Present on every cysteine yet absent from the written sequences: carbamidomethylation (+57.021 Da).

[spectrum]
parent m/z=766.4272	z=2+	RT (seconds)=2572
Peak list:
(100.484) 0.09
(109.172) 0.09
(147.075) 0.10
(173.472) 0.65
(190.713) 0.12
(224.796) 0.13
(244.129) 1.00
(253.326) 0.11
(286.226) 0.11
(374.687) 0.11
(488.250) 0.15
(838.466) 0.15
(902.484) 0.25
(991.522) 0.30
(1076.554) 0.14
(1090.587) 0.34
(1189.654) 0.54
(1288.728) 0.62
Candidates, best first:
#1 IVNPVTHTEVVVPQ | 90%
Molecular formula: C69H114N18O21
Theoretical neutral mass: 1530.8406 Da
Bonds covered: 5 of 13
From protein: Translation initiation factor eIF4G (tif471, B6JZC5)
Taxon: Schizosaccharomyces japonicus
Matched peaks:
147.075: y1
244.129: y2
991.522: b9
1090.587: b10
1189.654: b11
1288.728: b12

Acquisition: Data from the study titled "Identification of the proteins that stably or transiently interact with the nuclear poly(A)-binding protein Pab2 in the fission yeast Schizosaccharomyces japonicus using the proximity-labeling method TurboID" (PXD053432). Organism: Schizosaccharomyces japonicus. The sample: material: vegetative cells; genotype: Pab2-TurboID fusion; treatment: bait: Pab2-TurboID proximity labeling; extract: streptavidin enrichment of biotinylated proteins. Digestion enzyme: trypsin. Acquired on Orbitrap Fusion with HCD.